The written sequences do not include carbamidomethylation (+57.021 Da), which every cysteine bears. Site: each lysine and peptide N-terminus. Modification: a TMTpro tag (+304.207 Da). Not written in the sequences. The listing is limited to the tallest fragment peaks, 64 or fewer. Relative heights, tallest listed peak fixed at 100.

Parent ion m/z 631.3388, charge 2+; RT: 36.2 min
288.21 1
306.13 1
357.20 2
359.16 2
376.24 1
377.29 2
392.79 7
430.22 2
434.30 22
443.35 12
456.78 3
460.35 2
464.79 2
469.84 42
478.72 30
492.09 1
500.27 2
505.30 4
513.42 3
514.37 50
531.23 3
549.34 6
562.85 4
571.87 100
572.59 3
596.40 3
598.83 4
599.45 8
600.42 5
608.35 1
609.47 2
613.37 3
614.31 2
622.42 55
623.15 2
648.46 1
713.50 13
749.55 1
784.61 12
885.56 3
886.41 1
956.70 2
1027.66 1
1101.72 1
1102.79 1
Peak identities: 549.34 [y6] | 513.42 [b2] | 713.50 [b4] | 784.61 [b5] | 392.79 [b5++] | 885.56 [b6] | 443.35 [b6++] | 478.72 [b7++] | 1027.66 [b8] | 514.37 [b8++] | 571.87 [b9++] | 460.35 [y5-H2O] | 531.23 [y6-H2O] | 596.40 [b3-H2O] | 434.30 [b6-H2O++] | 469.84 [b7-H2O++] | 622.42 [precursor-H2O++]
Match: AHTVATAADT, probability 99%
Modified residues: only the fixed ones
Monoisotopic mass: 1260.6635 Da
Intensity explained: 85%
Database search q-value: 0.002

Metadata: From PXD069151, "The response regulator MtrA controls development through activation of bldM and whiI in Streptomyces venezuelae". organism=Streptomyces venezuelae. The sample: strain: NRRL B-65442; material: mycelium from agar colonies; time: 5 days; mixed channels: wild type and mtrA deletion, each on MYM agar and R2YE agar; genome: NZ_CP018074.1. Peptides were produced with trypsin as the protease. Fragmentation by CID; spectra measured on Orbitrap Eclipse. Expect fragment mass errors of up to 0.5 m/z.